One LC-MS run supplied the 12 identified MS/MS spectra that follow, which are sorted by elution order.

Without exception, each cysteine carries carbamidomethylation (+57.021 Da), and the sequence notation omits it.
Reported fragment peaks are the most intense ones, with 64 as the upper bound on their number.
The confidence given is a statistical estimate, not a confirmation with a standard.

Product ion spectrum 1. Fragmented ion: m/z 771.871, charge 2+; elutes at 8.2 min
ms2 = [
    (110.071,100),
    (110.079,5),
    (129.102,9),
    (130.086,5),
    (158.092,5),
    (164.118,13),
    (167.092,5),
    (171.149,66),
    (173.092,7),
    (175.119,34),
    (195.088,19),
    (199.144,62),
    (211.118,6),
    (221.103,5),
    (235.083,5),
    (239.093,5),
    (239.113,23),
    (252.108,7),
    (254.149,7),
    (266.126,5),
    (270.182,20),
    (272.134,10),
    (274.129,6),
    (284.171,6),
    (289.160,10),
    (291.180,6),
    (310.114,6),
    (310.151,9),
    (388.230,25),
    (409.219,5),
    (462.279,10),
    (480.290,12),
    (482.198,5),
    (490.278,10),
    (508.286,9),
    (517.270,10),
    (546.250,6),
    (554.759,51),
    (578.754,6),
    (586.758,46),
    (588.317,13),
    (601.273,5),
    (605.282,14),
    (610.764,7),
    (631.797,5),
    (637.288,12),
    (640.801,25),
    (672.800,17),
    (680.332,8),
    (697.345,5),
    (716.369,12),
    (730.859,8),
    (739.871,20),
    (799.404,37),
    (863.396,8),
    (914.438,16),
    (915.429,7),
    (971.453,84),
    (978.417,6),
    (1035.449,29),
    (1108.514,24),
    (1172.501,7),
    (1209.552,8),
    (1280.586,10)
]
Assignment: VVATHGDM[+15.9949]QAEVNR (99%)
Share of listed intensity explained: 84%
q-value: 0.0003
Order not shown by the fragments: none
Labelled peaks:
175.119  y1
289.160  y2
388.230  y3
517.270  y4
588.317  y5
716.369  y6
863.396  y7
978.417  y8
1035.449  y9
1172.501  y10
586.758  y10 2+
637.288  y11 2+
672.800  y12 2+
199.144  b2
270.182  b3
508.286  b5
680.332  b7
158.092  y1-NH3
272.134  y2-NH3
799.404  y7-CH4SO
971.453  y9-CH4SO
1108.514  y10-CH4SO
554.759  y10-CH4SO 2+
1209.552  y11-CH4SO
605.282  y11-CH4SO 2+
640.801  y12-CH4SO 2+
490.278  b5-H2O
171.149  a2
480.290  a5
739.871  prec-CH4SO 2+
167.092  internal-HG-CO
173.092  internal-AT
195.088  internal-HG
211.118  internal-TH-CO
221.103  internal-TH-H2O
239.113  internal-TH
310.114  internal-HGD
310.151  internal-ATH
409.219  internal-VATH
110.071  imm H

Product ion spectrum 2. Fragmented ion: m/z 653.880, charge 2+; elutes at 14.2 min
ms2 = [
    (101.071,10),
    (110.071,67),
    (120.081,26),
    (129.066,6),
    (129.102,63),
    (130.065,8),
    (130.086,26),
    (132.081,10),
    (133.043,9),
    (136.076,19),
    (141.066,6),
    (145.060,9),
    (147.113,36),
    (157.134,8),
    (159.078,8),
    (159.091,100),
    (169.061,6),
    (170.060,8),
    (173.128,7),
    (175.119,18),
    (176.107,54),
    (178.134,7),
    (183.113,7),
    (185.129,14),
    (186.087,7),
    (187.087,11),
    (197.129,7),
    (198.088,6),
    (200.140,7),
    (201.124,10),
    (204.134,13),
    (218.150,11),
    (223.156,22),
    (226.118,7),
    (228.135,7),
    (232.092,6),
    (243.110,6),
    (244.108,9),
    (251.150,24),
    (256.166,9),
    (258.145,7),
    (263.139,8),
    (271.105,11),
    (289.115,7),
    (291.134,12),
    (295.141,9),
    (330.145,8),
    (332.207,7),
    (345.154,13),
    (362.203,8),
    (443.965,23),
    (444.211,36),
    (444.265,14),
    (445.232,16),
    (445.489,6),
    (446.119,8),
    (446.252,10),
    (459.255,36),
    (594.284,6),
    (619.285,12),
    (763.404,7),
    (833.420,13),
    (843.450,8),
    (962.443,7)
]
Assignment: LAAAHADILNVAK (90%)
Share of listed intensity explained: 27%
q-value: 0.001
Order not shown by the fragments: L1-A2, A4-I8, L9-V11
Labelled peaks:
147.113  y1
218.150  y2
185.129  b2
256.166  b3
763.404  b8
129.102  y1-H2O
130.086  y1-NH3
200.140  y2-H2O
201.124  y2-NH3
446.252  b5-H2O
157.134  a2
110.071  imm H
Apparently also in the isolation window: TGWETLCPSQK (2+, m/z 653.81): b2 159.078, b3 345.154, y3 362.203, y4 459.255, y5 619.285, y7 833.420

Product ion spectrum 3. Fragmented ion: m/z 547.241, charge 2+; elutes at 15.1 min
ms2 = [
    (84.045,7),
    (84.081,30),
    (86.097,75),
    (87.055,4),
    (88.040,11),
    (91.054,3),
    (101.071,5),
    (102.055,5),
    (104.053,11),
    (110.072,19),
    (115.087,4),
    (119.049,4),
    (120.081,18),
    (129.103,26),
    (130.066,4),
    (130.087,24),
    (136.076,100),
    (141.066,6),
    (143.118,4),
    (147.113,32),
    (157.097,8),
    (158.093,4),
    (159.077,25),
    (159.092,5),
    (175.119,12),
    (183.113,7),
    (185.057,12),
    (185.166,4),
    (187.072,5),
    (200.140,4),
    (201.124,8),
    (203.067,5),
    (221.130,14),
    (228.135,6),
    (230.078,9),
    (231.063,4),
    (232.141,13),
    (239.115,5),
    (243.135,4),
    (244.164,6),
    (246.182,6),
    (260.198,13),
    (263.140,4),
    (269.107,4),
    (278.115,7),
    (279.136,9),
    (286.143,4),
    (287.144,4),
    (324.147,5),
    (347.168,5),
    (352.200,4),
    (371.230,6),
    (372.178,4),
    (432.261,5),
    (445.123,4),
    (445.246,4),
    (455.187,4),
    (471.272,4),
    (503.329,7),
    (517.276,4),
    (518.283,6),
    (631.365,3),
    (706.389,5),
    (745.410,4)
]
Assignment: DDYMHWVK (98%)
Share of listed intensity explained: 42%
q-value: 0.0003
Order not shown by the fragments: Y3-H5
Labelled peaks:
147.113  y1
246.182  y2
432.261  y3
231.063  b2
129.103  y1-H2O
130.087  y1-NH3
88.040  a1
203.067  a2
455.187  internal-MHW
84.081  imm K-NH3
104.053  imm M
110.072  imm H
136.076  imm Y
159.092  imm W

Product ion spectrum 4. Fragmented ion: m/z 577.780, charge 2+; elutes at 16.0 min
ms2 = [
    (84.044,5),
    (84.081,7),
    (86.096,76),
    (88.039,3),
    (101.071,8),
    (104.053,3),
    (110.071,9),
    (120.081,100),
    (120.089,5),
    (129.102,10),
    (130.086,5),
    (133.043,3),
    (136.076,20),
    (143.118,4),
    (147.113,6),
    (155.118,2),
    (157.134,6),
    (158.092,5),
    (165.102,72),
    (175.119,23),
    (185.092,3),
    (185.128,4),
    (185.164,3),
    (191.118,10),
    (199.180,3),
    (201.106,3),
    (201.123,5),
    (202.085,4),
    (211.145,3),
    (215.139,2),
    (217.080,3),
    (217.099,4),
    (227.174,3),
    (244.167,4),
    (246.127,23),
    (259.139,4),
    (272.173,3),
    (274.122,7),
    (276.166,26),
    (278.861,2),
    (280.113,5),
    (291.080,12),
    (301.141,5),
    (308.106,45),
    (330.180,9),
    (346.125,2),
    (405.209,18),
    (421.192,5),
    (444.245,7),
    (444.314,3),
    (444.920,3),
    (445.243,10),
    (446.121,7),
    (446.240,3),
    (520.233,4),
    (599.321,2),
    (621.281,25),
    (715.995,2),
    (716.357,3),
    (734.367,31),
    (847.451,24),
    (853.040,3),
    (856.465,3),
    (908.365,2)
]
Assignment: FCIITDETR (99%)
Share of listed intensity explained: 62%
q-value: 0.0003
Order not shown by the fragments: F1-C2
Labelled peaks:
175.119  y1
276.166  y2
405.209  y3
520.233  y4
621.281  y5
734.367  y6
847.451  y7
308.106  b2
421.192  b3
158.092  y1-NH3
259.139  y2-NH3
716.357  y6-H2O
280.113  a2
199.180  internal-II-CO
215.139  internal-IT
217.080  internal-TD
227.174  internal-II
246.127  internal-CI-CO
274.122  internal-CI
346.125  internal-TDE
84.044  imm E-H2O
86.096  imm L/I
88.039  imm D
120.081  imm F
133.043  imm C(cam)

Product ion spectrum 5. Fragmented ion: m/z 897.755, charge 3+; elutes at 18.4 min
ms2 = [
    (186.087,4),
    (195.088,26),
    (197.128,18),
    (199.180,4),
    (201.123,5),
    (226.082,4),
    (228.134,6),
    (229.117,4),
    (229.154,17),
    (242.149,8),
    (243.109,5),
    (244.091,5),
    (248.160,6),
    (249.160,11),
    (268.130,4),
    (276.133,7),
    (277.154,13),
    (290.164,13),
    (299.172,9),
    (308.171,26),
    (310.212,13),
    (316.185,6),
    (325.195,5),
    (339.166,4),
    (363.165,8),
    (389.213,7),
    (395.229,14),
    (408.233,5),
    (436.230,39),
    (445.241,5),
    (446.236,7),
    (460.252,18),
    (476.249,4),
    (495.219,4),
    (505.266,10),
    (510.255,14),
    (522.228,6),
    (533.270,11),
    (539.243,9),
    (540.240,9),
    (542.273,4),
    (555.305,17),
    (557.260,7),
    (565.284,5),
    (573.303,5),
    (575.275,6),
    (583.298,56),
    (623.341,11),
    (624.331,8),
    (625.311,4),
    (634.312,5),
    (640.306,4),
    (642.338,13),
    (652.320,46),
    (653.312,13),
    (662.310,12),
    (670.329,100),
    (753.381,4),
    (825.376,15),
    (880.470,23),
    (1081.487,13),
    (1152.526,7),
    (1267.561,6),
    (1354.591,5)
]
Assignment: ASNQGVPVILDDQSDAGQAYSDAVDR (90%)
Share of listed intensity explained: 14%
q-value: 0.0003
Order not shown by the fragments: A1-V6, P7-V8, I9-Q13, G17-A19, V24-R26
Labelled peaks:
389.213  y3
460.252  y4
575.275  y5
662.310  y6
825.376  y7
1081.487  y10
1152.526  y11
1267.561  y12
1354.591  y13
557.260  b6
753.381  b8
540.240  b6-NH3

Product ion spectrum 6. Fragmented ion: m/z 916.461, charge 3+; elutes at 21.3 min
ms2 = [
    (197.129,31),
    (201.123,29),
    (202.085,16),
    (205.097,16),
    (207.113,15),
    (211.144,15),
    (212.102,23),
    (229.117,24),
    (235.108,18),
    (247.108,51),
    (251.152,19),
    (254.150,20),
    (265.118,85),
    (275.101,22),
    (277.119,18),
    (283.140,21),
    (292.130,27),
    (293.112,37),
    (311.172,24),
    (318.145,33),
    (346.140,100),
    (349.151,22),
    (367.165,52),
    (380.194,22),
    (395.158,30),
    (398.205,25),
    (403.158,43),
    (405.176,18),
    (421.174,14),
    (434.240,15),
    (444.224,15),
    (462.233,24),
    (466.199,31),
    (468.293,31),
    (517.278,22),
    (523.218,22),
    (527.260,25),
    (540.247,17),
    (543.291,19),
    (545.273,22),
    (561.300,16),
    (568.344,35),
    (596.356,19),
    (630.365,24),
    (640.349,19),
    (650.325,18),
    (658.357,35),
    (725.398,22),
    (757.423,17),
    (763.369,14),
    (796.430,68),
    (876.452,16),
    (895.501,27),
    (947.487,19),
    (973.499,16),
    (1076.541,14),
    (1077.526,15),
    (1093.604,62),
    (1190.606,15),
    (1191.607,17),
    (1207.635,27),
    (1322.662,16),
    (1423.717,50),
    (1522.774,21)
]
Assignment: EYAGFPVGGSFLVTDNPTVAEQHLAK (90%)
Share of listed intensity explained: 56%
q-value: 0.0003
Order not shown by the fragments: E1-Y2, A3-G4, F5-L12, P17-T18, H23-K26
Labelled peaks:
468.293  y4
596.356  y5
725.398  y6
796.430  y7
895.501  y8
1093.604  y10
1207.635  y11
1322.662  y12
1423.717  y13
1522.774  y14
293.112  b2
421.174  b4
201.123  y2-NH3
1190.606  y11-NH3
275.101  b2-H2O
346.140  b3-H2O
403.158  b4-H2O
265.118  a2
197.129  internal-PV
205.097  internal-GF
207.113  internal-YA-CO
212.102  internal-NP
235.108  internal-YA
251.152  internal-HL
254.150  internal-PVG
292.130  internal-YAG
311.172  internal-PVGG
349.151  internal-GGSF
398.205  internal-PVGGS
545.273  internal-PVGGSF
1191.607  y11-NH3 isotope

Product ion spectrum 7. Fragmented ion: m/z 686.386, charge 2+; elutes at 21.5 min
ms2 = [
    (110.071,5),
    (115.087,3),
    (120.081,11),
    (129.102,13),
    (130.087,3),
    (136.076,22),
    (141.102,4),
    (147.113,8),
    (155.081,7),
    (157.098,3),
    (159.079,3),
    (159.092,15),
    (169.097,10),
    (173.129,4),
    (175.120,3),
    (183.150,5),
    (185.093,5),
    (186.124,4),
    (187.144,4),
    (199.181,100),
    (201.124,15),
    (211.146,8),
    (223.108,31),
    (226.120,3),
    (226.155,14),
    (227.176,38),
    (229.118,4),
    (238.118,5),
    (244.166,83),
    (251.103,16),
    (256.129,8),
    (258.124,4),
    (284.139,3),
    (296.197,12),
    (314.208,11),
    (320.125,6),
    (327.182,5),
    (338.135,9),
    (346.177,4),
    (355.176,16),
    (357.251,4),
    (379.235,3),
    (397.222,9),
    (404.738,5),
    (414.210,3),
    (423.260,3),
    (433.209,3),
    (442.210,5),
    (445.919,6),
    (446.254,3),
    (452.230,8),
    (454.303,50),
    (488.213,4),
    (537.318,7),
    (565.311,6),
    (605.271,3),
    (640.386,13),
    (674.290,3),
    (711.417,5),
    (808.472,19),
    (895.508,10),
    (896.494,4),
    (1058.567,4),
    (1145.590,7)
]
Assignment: LLSYSPAWPLPK (99%)
Share of listed intensity explained: 86%
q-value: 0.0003
Order not shown by the fragments: none
Labelled peaks:
147.113  y1
244.166  y2
357.251  y3
454.303  y4
640.386  y5
711.417  y6
808.472  y7
404.738  y7 2+
895.508  y8
1058.567  y9
1145.590  y10
227.176  b2
314.208  b3
129.102  y1-H2O
130.087  y1-NH3
226.155  y2-H2O
296.197  b3-H2O
199.181  a2
141.102  internal-PA-CO
157.098  internal-SP-CO
169.097  internal-PA
173.129  internal-LS-CO
183.150  internal-PL-CO
185.093  internal-SP
201.124  internal-LS
211.146  internal-PL
223.108  internal-SY-CO
238.118  internal-SPA-H2O
251.103  internal-SY
256.129  internal-SPA
258.124  internal-AW
284.139  internal-WP
320.125  internal-SYS-H2O
338.135  internal-SYS
355.176  internal-PAW
397.222  internal-WPL
442.210  internal-SPAW
452.230  internal-PAWP
565.311  internal-PAWPL
136.076  imm Y
159.092  imm W

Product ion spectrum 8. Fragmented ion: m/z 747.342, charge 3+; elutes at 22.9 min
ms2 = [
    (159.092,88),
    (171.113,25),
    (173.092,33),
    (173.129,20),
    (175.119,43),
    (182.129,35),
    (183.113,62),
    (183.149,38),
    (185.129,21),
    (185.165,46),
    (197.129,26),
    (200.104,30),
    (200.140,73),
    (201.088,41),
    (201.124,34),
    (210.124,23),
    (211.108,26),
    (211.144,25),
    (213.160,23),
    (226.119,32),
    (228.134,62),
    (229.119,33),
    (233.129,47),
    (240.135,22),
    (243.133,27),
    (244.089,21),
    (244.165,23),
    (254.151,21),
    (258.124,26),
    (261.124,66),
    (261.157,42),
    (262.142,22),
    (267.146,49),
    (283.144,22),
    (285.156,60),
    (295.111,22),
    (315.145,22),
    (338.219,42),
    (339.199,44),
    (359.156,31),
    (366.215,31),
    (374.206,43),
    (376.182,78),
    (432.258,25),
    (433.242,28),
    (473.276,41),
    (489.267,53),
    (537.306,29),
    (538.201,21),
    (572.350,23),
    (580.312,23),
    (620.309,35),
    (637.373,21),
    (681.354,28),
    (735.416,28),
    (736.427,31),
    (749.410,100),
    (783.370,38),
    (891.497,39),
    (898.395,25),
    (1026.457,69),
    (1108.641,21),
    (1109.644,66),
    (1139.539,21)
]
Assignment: AENSWGWAAQIGADYMINDK (90%)
Share of listed intensity explained: 23%
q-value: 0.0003
Order not shown by the fragments: A1-E2, N3-Q10, G12-A13, D19-K20
Labelled peaks:
262.142  y2
376.182  y3
489.267  y4
620.309  y5
783.370  y6
898.395  y7
1026.457  y9
1139.539  y10
201.088  b2
359.156  y3-NH3
173.092  a2
315.145  internal-GWA
159.092  imm W

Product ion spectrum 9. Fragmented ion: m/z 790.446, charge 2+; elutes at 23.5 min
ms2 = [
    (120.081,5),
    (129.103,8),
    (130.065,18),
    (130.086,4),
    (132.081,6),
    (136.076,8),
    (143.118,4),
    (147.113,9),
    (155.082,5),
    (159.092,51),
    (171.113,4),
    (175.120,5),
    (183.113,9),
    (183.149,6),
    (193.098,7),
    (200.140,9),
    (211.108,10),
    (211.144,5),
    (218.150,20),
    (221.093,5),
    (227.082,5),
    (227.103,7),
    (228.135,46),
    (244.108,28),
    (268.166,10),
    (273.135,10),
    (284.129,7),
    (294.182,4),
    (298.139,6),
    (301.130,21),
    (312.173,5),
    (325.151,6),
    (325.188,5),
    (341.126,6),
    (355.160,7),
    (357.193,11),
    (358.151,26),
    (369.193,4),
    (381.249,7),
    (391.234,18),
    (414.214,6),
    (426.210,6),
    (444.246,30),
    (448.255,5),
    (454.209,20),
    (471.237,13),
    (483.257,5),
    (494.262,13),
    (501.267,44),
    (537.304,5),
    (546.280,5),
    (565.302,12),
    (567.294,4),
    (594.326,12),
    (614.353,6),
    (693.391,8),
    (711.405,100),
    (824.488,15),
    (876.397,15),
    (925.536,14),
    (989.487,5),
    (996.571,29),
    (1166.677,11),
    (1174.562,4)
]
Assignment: INWGIATLPLGPEAK (99%)
Share of listed intensity explained: 78%
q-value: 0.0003
Order not shown by the fragments: I1-N2, P12-E13
Labelled peaks:
147.113  y1
218.150  y2
444.246  y4
501.267  y5
614.353  y6
711.405  y7
824.488  y8
925.536  y9
996.571  y10
1166.677  y12
228.135  b2
414.214  b3
471.237  b4
129.103  y1-H2O
130.086  y1-NH3
483.257  y5-H2O
693.391  y7-H2O
211.108  b2-NH3
454.209  b4-NH3
567.294  b5-NH3
200.140  a2
143.118  internal-GI-CO
155.082  internal-GP
171.113  internal-GI
183.149  internal-LP-CO
211.144  internal-LP
227.103  internal-PE
244.108  internal-WG
268.166  internal-PLG
273.135  internal-NW-CO
298.139  internal-PEA
301.130  internal-NW
355.160  internal-GPEA
357.193  internal-WGI
358.151  internal-NWG
381.249  internal-LPLG
494.262  internal-PLGPE
565.302  internal-PLGPEA
159.092  imm W

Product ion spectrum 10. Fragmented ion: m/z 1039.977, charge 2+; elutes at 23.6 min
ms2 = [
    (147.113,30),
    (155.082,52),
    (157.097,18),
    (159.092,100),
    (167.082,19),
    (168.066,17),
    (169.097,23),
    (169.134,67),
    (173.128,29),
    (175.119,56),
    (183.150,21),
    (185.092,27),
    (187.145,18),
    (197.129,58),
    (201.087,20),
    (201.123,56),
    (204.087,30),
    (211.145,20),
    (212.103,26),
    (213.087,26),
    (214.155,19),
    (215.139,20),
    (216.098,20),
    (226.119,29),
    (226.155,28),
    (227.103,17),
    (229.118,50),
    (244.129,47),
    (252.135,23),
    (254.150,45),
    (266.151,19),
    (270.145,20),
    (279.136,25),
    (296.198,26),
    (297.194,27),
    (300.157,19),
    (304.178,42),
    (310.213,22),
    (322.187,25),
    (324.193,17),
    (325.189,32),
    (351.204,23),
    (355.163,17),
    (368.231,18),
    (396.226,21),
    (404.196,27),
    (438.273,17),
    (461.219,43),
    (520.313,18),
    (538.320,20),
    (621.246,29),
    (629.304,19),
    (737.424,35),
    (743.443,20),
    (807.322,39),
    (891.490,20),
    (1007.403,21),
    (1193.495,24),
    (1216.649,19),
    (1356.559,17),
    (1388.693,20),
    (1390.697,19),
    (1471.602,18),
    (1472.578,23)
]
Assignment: AAGPVLVDYWAEWCGPCK (99%)
Share of listed intensity explained: 28%
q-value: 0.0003
Order not shown by the fragments: A1-V5, L6-V7, A11-E12, P16-C17
Labelled peaks:
147.113  y1
404.196  y3
461.219  y4
621.246  y5
807.322  y6
1007.403  y8
1193.495  y9
1356.559  y10
1471.602  y11
396.226  b5
368.231  a5
226.119  internal-AGP
254.150  internal-GPV
310.213  internal-PVL
325.189  internal-AGPV
159.092  imm W

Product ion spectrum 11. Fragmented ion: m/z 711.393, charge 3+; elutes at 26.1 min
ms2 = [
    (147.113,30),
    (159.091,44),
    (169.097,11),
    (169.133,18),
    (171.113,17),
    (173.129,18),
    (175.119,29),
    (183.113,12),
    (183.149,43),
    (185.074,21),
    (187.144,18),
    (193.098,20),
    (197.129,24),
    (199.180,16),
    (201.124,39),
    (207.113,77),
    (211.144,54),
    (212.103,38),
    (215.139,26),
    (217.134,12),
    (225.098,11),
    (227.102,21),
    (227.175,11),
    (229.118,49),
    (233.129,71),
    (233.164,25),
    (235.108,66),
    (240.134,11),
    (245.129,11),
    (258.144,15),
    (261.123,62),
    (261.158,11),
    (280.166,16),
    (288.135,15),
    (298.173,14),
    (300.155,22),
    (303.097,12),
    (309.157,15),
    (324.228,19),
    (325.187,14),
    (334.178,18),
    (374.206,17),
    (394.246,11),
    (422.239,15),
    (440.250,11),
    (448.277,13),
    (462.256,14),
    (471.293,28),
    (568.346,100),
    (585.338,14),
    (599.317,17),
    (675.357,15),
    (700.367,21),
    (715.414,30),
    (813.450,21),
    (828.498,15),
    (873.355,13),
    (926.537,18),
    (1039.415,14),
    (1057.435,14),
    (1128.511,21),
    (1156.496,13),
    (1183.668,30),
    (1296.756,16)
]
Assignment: YAVEIPYLGSLILTHSLDK (99%)
Share of listed intensity explained: 25%
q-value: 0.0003
Order not shown by the fragments: Y1-A2, E4-Y7, G9-L11, S16-D18
Labelled peaks:
147.113  y1
462.256  y4
599.317  y5
700.367  y6
813.450  y7
926.537  y8
1183.668  y11
1296.756  y12
235.108  b2
334.178  b3
207.113  a2
240.134  internal-LGS-H2O
258.144  internal-LGS
300.155  internal-AVE
374.206  internal-IPY

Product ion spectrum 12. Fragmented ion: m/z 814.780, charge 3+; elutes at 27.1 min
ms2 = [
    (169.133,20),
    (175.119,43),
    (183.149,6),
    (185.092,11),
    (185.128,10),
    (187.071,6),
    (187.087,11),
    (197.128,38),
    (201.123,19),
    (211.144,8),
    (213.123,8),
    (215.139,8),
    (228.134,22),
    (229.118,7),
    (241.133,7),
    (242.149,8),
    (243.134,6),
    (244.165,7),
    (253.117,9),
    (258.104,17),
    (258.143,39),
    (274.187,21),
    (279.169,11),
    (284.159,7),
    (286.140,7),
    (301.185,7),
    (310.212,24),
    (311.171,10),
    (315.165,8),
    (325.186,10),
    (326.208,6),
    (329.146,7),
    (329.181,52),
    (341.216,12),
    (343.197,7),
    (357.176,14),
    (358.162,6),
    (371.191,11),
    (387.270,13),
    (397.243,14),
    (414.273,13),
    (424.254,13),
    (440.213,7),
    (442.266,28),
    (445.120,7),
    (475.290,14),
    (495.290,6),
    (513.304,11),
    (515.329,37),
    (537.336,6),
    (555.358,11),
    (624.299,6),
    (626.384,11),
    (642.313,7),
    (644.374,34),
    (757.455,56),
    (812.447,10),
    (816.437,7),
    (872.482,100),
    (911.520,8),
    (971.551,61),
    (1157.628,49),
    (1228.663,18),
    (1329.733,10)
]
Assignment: TGVAIIAGEVTTTAWVDLEQIVR (99%)
Share of listed intensity explained: 70%
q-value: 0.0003
Order not shown by the fragments: T1-V3, I6-A7, G8-E9
Labelled peaks:
175.119  y1
274.187  y2
387.270  y3
515.329  y4
644.374  y5
757.455  y6
872.482  y7
971.551  y8
1157.628  y9
1228.663  y10
258.143  b3
329.181  b4
442.266  b5
626.384  b7
812.447  b9
911.520  b10
311.171  b4-H2O
424.254  b5-H2O
537.336  b6-H2O
301.185  a4
414.273  a5
185.128  internal-AI
187.071  internal-GE
201.123  internal-VT
215.139  internal-LE-CO
228.134  internal-GVA
229.118  internal-EV
242.149  internal-QI
243.134  internal-LE
286.140  internal-GEV
341.216  internal-QIV
357.176  internal-AGEV
358.162  internal-DLE
371.191  internal-LEQ

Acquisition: The sample was digested using trypsin. Peptides were fragmented with HCD and the spectra were recorded on Q Exactive.